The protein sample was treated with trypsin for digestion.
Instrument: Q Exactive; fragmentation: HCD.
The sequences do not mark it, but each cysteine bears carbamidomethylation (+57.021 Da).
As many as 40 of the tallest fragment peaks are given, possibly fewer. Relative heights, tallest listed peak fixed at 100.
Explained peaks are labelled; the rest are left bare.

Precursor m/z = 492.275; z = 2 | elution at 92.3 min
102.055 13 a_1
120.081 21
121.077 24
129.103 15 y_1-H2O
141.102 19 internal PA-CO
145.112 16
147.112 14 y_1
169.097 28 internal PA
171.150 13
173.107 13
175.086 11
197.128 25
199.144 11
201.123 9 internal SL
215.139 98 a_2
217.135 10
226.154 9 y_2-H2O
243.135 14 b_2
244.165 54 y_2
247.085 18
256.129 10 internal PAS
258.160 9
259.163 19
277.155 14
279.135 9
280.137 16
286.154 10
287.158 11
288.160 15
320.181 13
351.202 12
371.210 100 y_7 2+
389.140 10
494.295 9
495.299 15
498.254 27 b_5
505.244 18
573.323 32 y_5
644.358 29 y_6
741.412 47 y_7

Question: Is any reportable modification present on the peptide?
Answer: Negative.

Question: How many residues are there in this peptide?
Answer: 9 residues in total.

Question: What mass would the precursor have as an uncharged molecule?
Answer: Multiplying (m/z − 1.00728) by 2 gives a neutral mass of 982.535 Da.

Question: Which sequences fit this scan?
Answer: ELPASLEPK
Confidence in the match: 0.99

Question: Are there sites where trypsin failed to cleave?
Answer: None were missed.

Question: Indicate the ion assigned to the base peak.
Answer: m/z 371.210, ion y_7 2+, the last 7 residues (PASLEPK), charge 2+.